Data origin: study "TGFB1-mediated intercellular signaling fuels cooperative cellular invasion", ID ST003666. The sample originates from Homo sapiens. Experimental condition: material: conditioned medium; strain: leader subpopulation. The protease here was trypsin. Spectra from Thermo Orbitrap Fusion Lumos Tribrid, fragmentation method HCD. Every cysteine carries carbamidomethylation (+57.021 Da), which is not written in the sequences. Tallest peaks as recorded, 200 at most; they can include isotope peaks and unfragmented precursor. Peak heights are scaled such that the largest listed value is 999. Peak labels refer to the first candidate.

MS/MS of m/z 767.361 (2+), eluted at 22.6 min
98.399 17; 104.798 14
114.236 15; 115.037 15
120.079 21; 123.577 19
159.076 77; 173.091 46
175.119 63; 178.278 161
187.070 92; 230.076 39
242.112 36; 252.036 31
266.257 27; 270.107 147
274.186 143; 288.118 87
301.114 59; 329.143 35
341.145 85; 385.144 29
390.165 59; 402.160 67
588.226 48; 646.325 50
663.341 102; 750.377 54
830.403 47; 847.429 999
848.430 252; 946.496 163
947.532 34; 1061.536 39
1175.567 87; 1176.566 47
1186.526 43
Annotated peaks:
a2: 159.076
AT internal: 173.091
y1: 175.119
b2: 187.070
ND internal: 230.076
b3-18: 270.107
y2: 274.186
b3: 288.118
AND internal: 301.114
NDV internal: 329.143
b4-18: 341.145
PYE internal: 390.165
TAND internal: 402.160
b6: 588.226
y5-17: 646.325
y5: 663.341
y6: 750.377
y7-17: 830.403
y7: 847.429
y7 isotope: 848.430
y8: 946.496
y9: 1061.536
y10: 1175.567
y10 isotope: 1176.566
Leading candidate: DATANDVPSPYEVR
Probability correct: 0.99
Share of listed intensity explained: 86%
Source protein: Protein disulfide-isomerase A3 (PDIA3, P30101)
Position in protein: 435-448
Cleavage: one end was not made by the enzyme